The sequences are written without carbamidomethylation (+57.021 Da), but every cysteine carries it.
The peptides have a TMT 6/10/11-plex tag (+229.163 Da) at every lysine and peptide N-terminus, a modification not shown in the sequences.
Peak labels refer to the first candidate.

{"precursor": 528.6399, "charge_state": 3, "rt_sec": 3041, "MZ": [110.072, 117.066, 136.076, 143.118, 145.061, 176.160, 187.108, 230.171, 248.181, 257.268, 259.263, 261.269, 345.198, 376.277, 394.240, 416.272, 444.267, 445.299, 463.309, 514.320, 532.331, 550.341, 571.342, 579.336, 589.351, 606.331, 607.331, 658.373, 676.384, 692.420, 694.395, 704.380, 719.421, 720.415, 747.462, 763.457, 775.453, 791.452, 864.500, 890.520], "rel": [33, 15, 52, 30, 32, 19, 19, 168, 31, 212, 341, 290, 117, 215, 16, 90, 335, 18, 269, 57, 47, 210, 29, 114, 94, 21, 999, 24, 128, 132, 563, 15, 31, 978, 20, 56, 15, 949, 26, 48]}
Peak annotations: 376.277: y1 +K, 463.309: y2 +S, 550.341: y3 +S, 694.395: y5 +SG, 864.500: y7 +AV, 345.198: b1 +D, 444.267: b2 +V, 607.331: b3 +Y, 720.415: b4 +I, 791.452: b5 +A, 890.520: b6 +V, 445.299: y2-H2O, 532.331: y3-H2O, 589.351: y4-H2O, 676.384: y5-H2O, 775.453: y6-H2O, 416.272: a2, 579.336: a3, 692.420: a4, 763.457: a5, 117.066: internal-SG-CO, 145.061: internal-SG, 187.108: internal-VS, 136.076: Imm-Y, 230.171: intact tag
Rank 1: DVYIAVSGSSK
Probability correct: 99%
Mods: only the fixed ones; Elemental formula: C65[13C]8H120N14[15N]2O22; Monoisotopic mass: 1582.8972 Da; Error: +0.4 ppm; Cleavages seen: 9 of 10; Organism: Bacillus subtilis; Precursor neutral mass: 1582.898 Da

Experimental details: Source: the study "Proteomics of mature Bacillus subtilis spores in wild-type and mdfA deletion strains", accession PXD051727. Origin (species): Bacillus subtilis PY79. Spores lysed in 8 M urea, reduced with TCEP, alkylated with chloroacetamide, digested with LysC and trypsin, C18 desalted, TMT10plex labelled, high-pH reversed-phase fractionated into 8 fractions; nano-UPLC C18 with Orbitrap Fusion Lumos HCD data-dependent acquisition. Sample details: strain: PY79; material: mature spores; extract: high pH reversed-phase peptide fraction; fraction: 4. Proteins were digested with trypsin.